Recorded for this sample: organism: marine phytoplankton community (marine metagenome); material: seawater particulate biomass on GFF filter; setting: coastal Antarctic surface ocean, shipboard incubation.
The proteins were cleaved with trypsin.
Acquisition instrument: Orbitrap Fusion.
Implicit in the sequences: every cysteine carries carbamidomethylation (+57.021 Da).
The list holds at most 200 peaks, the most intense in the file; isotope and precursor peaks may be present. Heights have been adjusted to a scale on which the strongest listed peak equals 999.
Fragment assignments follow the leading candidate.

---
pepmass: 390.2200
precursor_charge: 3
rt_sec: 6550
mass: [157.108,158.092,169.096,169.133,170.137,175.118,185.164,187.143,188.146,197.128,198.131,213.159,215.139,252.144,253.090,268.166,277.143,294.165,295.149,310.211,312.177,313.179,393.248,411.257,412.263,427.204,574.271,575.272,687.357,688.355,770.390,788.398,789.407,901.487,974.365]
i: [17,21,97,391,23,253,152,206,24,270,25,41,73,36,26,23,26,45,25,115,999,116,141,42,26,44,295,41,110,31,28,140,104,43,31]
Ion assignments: y2 (312.177), int(PV-CO) (169.133), y4 (574.271), int(PV) (197.128), y1 (175.118), int(IT-CO) (187.143), int(VI-CO) (185.164), y6 (788.398), y2 isotope (313.179), int(PVI) (310.211), y5 (687.357), y6 isotope (789.407), b2 (169.096), int(IT) (215.139), y2-H2O (294.165), y3 (427.204), y7 (901.487), int(PVIT) (411.257), int(VI) (213.159), y4 isotope (575.272), y5 isotope (688.355), y6-H2O (770.390), int(DH) (253.090), int(PVIT) isotope (412.263), y2-NH3 (295.149), int(PV) isotope (198.131), int(IT-CO) isotope (188.146), int(PV-CO) isotope (170.137), b3 (268.166), y1-NH3 (158.092), y1-H2O (157.108)
Assignment: APVITIFDHR (0.99)
Modified residues: none; Formula: C54H85N15O14; Share of listed intensity explained: 94%; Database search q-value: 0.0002; Measured neutral mass: 1167.638 Da; Residues the ladder does not order: A1-P2